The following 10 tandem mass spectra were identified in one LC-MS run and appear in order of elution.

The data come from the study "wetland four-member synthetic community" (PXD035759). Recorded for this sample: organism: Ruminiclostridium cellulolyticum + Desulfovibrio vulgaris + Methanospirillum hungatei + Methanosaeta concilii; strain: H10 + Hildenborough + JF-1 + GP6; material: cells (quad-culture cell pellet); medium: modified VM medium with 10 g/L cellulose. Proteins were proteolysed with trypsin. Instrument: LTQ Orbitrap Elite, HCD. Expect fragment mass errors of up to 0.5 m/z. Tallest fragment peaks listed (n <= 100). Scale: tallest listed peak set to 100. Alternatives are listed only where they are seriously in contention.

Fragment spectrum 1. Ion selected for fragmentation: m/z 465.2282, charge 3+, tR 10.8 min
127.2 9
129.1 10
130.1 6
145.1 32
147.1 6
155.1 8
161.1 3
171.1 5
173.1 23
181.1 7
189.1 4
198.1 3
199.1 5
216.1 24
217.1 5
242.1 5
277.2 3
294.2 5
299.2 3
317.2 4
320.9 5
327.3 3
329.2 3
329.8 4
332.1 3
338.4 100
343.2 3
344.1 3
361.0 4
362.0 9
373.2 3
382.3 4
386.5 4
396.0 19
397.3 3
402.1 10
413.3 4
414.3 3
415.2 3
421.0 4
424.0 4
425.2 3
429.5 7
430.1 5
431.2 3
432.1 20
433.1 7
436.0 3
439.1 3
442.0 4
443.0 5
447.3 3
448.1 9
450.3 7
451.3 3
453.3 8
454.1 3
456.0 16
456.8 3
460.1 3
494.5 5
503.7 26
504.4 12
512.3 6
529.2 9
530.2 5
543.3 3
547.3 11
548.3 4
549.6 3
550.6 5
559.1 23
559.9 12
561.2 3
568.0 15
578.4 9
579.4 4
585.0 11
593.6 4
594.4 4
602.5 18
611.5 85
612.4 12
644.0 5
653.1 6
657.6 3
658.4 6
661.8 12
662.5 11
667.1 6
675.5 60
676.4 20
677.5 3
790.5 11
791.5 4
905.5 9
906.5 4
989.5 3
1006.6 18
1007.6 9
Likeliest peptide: ATSQTDDPQRFK
Match probability: 0.99
Runners-up: none found
Formula: C58H92N18O22; Precursor mass error: -0.4 ppm; Precursor neutral mass: 1392.663 Da
Ion assignments: {"147.1": "y1", "294.2": "y2", "450.3": "y3", "578.4": "y4", "675.5": "y5", "338.4": "y5(2+)", "790.5": "y6", "396.0": "y6(2+)", "905.5": "y7", "453.3": "y7(2+)", "1006.6": "y8", "503.7": "y8(2+)", "568.0": "y9(2+)", "611.5": "y10(2+)", "661.8": "y11(2+)", "173.1": "b2", "129.1": "y1-18", "602.5": "y10-18(2+)", "145.1": "a2", "451.3": "y3 isotope", "579.4": "y4 isotope", "676.4": "y5 isotope", "791.5": "y6 isotope", "906.5": "y7 isotope", "1007.6": "y8 isotope"}

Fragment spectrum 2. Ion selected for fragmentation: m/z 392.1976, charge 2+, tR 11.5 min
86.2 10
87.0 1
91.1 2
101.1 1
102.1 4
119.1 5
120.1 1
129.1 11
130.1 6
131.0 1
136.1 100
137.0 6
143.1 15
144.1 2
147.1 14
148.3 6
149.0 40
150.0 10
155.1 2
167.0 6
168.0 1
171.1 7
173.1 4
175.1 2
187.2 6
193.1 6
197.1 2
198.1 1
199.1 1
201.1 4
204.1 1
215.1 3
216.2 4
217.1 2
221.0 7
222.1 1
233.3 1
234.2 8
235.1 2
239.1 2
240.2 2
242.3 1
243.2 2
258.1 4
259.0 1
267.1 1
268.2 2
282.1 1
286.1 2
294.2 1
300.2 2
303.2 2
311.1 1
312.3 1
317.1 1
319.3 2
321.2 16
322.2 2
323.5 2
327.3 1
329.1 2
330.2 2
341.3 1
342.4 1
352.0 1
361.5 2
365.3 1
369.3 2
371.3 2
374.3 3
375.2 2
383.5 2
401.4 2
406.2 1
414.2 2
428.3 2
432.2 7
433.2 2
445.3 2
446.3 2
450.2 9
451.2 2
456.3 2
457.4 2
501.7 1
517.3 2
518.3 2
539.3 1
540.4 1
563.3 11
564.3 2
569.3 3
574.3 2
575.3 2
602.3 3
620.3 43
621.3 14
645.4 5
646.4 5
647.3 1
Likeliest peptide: YGLESSK
Match probability: 0.99
Runners-up: none found
Formula: C34H54N8O13; Precursor mass error: -0.5 ppm; Precursor neutral mass: 782.381 Da
Ion assignments: {"147.1": "y1", "234.2": "y2", "321.2": "y3", "450.2": "y4", "563.3": "y5", "620.3": "y6", "221.0": "b2", "129.1": "y1-18", "216.2": "y2-18", "303.2": "y3-18", "432.2": "y4-18", "602.3": "y6-18", "193.1": "a2", "86.2": "Imm-L/I", "451.2": "y4 isotope", "564.3": "y5 isotope", "621.3": "y6 isotope"}

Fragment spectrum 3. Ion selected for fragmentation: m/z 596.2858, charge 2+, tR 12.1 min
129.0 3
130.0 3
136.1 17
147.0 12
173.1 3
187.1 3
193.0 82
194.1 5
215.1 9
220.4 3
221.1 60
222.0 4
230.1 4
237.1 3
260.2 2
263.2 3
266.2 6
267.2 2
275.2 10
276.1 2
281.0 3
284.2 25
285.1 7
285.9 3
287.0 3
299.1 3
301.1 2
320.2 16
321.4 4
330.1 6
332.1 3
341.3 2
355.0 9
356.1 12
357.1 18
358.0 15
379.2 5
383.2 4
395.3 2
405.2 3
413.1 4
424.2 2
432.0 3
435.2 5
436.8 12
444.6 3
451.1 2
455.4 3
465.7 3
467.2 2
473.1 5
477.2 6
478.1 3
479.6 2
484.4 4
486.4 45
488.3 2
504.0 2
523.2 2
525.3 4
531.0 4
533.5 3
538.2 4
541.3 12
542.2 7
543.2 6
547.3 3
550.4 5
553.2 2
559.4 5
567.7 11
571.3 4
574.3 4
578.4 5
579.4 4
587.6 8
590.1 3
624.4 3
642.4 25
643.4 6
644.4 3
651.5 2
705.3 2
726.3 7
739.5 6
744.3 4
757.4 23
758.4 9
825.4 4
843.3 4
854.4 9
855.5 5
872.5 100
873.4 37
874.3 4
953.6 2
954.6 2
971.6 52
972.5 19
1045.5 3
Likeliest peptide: GYVDDTGTVHK
Match probability: 0.99
Runners-up: none found
Formula: C51H78N14O19; Precursor mass error: +0.2 ppm; Precursor neutral mass: 1190.557 Da
Ion assignments: {"147.0": "y1", "284.2": "y2", "383.2": "y3", "484.4": "y4", "541.3": "y5", "642.4": "y6", "757.4": "y7", "872.5": "y8", "436.8": "y8(2+)", "971.6": "y9", "486.4": "y9(2+)", "567.7": "y10(2+)", "221.1": "b2", "320.2": "b3", "435.2": "b4", "1045.5": "b10", "266.2": "y2-18", "624.4": "y6-18", "739.5": "y7-18", "854.4": "y8-18", "193.0": "a2", "587.6": "precursor-18(2+)", "136.1": "Imm-Y", "643.4": "y6 isotope", "758.4": "y7 isotope", "873.4": "y8 isotope", "972.5": "y9 isotope"}

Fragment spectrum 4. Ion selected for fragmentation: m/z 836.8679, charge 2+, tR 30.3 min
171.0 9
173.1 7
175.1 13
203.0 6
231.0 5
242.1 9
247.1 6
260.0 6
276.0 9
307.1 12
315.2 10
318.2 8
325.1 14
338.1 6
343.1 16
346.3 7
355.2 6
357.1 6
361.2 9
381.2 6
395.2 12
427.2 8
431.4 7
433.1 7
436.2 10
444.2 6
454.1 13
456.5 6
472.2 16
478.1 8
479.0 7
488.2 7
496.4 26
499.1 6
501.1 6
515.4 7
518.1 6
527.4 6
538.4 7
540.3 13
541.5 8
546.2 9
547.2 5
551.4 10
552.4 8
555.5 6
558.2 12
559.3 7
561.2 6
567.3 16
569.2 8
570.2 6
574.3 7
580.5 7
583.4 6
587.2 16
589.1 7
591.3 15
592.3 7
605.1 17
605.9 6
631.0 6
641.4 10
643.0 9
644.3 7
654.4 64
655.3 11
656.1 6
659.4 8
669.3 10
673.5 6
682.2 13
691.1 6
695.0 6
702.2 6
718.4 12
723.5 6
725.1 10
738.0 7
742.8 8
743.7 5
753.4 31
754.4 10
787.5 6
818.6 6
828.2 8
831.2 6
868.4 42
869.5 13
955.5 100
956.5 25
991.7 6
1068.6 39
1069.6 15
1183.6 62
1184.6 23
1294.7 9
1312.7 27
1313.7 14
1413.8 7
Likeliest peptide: DGSTEDLSDVSATGYR
Match probability: 0.99
Runners-up: none found
Formula: C67H105N19O31; Precursor mass error: -0.7 ppm; Precursor neutral mass: 1671.721 Da
Ion assignments: {"175.1": "y1", "338.1": "y2", "395.2": "y3", "496.4": "y4", "567.3": "y5", "654.4": "y6", "753.4": "y7", "868.4": "y8", "955.5": "y9", "1068.6": "y10", "1183.6": "y11", "1312.7": "y12", "1413.8": "y13", "173.1": "b2", "260.0": "b3", "361.2": "b4", "605.1": "b6", "718.4": "b7", "1294.7": "y12-18", "242.1": "b3-18", "343.1": "b4-18", "472.2": "b5-18", "587.2": "b6-18", "655.3": "y6 isotope", "754.4": "y7 isotope", "869.5": "y8 isotope", "956.5": "y9 isotope", "1069.6": "y10 isotope", "1184.6": "y11 isotope", "1313.7": "y12 isotope"}

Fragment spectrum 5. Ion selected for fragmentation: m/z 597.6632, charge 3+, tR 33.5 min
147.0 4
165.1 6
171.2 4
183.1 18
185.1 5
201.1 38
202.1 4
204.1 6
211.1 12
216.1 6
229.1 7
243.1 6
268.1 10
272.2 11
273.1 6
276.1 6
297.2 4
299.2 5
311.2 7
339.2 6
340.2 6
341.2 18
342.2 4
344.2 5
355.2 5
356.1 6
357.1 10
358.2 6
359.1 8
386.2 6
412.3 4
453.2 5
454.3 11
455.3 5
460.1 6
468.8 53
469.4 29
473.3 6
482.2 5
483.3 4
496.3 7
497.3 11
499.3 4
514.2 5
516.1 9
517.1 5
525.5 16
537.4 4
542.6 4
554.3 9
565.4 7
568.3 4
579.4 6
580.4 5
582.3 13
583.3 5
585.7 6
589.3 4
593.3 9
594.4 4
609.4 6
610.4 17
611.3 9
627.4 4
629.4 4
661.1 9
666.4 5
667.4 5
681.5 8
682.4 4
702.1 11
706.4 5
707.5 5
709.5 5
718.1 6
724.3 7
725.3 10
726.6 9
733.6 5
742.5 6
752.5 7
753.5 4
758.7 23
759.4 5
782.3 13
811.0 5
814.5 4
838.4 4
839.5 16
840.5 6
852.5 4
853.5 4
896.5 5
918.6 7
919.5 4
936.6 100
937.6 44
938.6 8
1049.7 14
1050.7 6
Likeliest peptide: EVGANTGLLPSAVQLHGK
Match probability: 0.99
Runners-up: none found
Formula: C78H131N23O25; Precursor mass error: -0.5 ppm; Precursor neutral mass: 1789.968 Da
Ion assignments: {"204.1": "y2", "341.2": "y3", "454.3": "y4", "582.3": "y5", "681.5": "y6", "752.5": "y7", "839.5": "y8", "936.6": "y9", "468.8": "y9(2+)", "1049.7": "y10", "525.5": "y10(2+)", "610.4": "y12(2+)", "661.1": "y13(2+)", "782.3": "y16(2+)", "229.1": "b2", "357.1": "b4", "629.4": "b7", "742.5": "b8", "211.1": "b2-18", "268.1": "b3-18", "339.2": "b4-18", "453.2": "b5-18", "554.3": "b6-18", "201.1": "a2", "583.3": "y5 isotope", "682.4": "y6 isotope", "840.5": "y8 isotope", "937.6": "y9 isotope", "1050.7": "y10 isotope"}

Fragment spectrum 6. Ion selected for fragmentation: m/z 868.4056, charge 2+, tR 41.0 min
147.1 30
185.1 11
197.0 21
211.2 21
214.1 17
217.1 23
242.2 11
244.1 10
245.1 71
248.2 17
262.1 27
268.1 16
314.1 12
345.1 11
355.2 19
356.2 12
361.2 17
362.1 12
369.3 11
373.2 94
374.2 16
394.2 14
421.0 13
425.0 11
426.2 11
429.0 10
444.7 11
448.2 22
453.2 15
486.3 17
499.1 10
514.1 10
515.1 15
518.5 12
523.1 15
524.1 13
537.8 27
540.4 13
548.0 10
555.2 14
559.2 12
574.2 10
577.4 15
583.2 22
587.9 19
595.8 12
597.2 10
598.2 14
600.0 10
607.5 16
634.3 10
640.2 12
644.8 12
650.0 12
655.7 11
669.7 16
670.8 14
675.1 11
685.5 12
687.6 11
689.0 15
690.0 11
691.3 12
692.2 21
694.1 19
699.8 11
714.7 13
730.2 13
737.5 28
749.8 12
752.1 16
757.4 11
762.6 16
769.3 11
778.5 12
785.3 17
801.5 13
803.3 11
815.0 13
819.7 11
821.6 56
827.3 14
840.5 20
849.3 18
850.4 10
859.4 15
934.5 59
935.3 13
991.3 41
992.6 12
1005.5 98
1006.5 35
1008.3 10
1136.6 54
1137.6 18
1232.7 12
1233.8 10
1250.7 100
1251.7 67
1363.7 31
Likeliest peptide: DEQINMALEDESLTK
Match probability: 0.99
Runners-up: none found
Formula: C71H118N18O30S; Precursor mass error: -0.9 ppm; Precursor neutral mass: 1734.797 Da
Ion assignments: {"147.1": "y1", "248.2": "y2", "361.2": "y3", "448.2": "y4", "577.4": "y5", "692.2": "y6", "821.6": "y7", "934.5": "y8", "1005.5": "y9", "1136.6": "y10", "1250.7": "y11", "1363.7": "y12", "245.1": "b2", "373.2": "b3", "486.3": "b4", "355.2": "b3-18", "583.2": "b5-17", "217.1": "a2", "345.1": "a3", "859.4": "precursor-18(2+)", "374.2": "b3 isotope", "935.3": "y8 isotope", "1006.5": "y9 isotope", "1137.6": "y10 isotope", "1251.7": "y11 isotope"}

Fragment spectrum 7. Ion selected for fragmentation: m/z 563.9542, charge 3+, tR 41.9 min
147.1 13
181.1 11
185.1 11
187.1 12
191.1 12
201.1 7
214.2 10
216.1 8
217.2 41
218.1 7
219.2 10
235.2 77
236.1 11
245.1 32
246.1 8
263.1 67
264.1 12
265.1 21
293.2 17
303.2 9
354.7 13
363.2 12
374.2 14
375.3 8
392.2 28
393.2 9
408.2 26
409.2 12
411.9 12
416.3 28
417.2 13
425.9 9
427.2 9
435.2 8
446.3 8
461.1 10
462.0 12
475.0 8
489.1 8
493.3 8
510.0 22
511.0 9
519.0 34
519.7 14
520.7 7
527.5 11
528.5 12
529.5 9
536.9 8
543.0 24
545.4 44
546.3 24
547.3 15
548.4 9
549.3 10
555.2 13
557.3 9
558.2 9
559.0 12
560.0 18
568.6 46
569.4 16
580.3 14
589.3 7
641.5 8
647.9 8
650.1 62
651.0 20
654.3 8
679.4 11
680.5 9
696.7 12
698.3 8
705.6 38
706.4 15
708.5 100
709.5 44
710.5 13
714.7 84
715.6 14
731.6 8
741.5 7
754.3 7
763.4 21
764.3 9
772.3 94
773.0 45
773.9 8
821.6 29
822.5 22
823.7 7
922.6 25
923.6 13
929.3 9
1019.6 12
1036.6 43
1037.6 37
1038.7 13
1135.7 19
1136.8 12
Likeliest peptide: FDEYVNTLYELRK
Match probability: 0.99
Runners-up: none found
Formula: C78H116N18O24; Precursor mass error: -0.1 ppm; Precursor neutral mass: 1688.841 Da
Ion assignments: {"147.1": "y1", "303.2": "y2", "416.3": "y3", "545.4": "y4", "708.5": "y5", "354.7": "y5(2+)", "821.6": "y6", "922.6": "y7", "462.0": "y7(2+)", "1036.6": "y8", "519.0": "y8(2+)", "1135.7": "y9", "568.6": "y9(2+)", "650.1": "y10(2+)", "714.7": "y11(2+)", "263.1": "b2", "392.2": "b3", "555.2": "b4", "654.3": "b5", "435.2": "b7(2+)", "1019.6": "y8-17", "245.1": "b2-18", "374.2": "b3-18", "235.2": "a2", "772.3": "y12(2+) or b12(2+)", "393.2": "b3 isotope", "709.5": "y5 isotope", "923.6": "y7 isotope", "1136.8": "y9 isotope"}

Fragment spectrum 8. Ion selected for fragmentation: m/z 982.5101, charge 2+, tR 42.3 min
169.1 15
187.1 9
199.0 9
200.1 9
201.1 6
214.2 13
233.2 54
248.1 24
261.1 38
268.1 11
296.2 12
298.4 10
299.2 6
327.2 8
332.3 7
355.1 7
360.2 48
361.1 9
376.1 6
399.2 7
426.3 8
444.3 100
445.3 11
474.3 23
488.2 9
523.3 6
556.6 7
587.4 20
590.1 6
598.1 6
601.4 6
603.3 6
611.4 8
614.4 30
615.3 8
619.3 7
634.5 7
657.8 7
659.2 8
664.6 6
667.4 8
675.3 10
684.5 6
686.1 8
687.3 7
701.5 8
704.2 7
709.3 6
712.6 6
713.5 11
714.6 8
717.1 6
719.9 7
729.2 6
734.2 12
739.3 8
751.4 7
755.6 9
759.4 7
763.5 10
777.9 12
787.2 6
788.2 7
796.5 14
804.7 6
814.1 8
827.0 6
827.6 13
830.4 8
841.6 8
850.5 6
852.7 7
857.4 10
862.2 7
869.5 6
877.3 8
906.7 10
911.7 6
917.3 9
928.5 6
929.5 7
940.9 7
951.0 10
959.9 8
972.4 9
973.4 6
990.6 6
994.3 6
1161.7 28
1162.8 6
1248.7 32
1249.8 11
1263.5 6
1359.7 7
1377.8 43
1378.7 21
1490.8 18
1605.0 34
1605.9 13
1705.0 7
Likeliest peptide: M[Oxidation]IVNIESGNYNVGLPVTK
Match probability: 0.99
Runners-up: none found
Formula: C86H142N22O28S; Precursor mass error: -1.4 ppm; Precursor neutral mass: 1963.006 Da
Ion assignments: {"248.1": "y2", "444.3": "y4", "614.4": "y6", "713.5": "y7", "827.6": "y8", "990.6": "y9", "1161.7": "y11", "1248.7": "y12", "1377.8": "y13", "1490.8": "y14", "1605.0": "y15", "852.7": "y16(2+)", "261.1": "b2", "360.2": "b3", "474.3": "b4", "587.4": "b5", "426.3": "y4-18", "1359.7": "y13-18", "233.2": "a2", "332.3": "a3", "361.1": "b3 isotope", "445.3": "y4 isotope", "615.3": "y6 isotope", "1162.8": "y11 isotope", "1249.8": "y12 isotope", "1378.7": "y13 isotope", "1605.9": "y15 isotope"}

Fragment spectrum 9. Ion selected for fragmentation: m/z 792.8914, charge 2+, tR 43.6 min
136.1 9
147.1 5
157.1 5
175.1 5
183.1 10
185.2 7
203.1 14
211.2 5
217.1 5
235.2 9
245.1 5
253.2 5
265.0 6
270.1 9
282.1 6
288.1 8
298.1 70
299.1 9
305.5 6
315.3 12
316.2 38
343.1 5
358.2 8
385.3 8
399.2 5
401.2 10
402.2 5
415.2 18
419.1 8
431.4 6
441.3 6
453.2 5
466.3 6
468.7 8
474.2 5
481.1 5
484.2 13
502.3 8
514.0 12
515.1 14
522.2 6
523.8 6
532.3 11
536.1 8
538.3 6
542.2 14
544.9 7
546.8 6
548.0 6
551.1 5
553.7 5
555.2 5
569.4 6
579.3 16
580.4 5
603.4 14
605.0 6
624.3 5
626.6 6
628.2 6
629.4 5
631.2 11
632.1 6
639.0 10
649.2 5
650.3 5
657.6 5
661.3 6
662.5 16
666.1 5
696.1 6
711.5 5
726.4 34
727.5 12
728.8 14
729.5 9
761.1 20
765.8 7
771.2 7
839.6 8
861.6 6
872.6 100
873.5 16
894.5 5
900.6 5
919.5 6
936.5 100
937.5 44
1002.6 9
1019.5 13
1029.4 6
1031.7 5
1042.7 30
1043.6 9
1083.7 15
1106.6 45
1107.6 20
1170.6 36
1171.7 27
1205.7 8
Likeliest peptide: DSLVSM[Oxidation]PIFGSIM[Oxidation]R
Match probability: 0.99
Runners-up: none found
Formula: C68H113N17O22S2; Precursor mass error: -0.3 ppm; Precursor neutral mass: 1583.768 Da
Ion assignments: {"522.2": "y4", "579.3": "y5", "726.4": "y6", "839.6": "y7", "936.5": "y8", "542.2": "y9(2+)", "1170.6": "y10", "203.1": "b2", "316.2": "b3", "415.2": "b4", "502.3": "b5", "157.1": "y1-18", "919.5": "y8-17", "185.2": "b2-18", "298.1": "b3-18", "484.2": "b5-18", "631.2": "b6-18", "288.1": "a3", "474.2": "a5", "580.4": "y5 isotope", "632.1": "b6-18 isotope", "727.5": "y6 isotope", "937.5": "y8 isotope", "1171.7": "y10 isotope"}

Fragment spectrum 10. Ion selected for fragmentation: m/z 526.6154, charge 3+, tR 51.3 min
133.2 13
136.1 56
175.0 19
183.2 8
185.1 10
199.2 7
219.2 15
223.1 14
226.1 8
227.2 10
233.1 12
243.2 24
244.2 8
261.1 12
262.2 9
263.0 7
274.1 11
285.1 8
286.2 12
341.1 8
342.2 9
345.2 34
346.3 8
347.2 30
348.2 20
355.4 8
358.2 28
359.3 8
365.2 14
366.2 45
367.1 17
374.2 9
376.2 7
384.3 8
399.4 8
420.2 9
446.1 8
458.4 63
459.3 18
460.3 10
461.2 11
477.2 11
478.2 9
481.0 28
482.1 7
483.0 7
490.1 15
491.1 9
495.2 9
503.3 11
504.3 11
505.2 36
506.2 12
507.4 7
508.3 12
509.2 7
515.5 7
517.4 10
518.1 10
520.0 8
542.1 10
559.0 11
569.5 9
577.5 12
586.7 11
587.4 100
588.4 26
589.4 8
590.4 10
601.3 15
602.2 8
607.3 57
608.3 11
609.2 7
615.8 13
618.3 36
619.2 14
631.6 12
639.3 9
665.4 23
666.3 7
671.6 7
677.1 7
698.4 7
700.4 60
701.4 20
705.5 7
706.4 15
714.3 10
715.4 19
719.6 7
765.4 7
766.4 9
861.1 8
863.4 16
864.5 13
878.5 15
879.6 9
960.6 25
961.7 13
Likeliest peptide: NQDFIPYLELAVR
Match probability: 0.99
Runners-up: none found
Formula: C73H112N18O21; Precursor mass error: -0.4 ppm; Precursor neutral mass: 1576.824 Da
Ion assignments: {"274.1": "y2", "345.2": "y3", "458.4": "y4", "587.4": "y5", "700.4": "y6", "863.4": "y7", "960.6": "y8", "481.0": "y8(2+)", "243.2": "b2", "505.2": "b4", "618.3": "b5", "715.4": "b6", "878.5": "b7", "226.1": "b2-17", "341.1": "b3-17", "601.3": "b5-17", "698.4": "b6-17", "477.2": "a4", "358.2": "b3 or b6(2+)", "136.1": "Imm-Y", "459.3": "y4 isotope", "506.2": "b4 isotope", "588.4": "y5 isotope", "602.2": "b5-17 isotope", "619.2": "b5 isotope", "701.4": "y6 isotope", "879.6": "b7 isotope", "961.7": "y8 isotope"}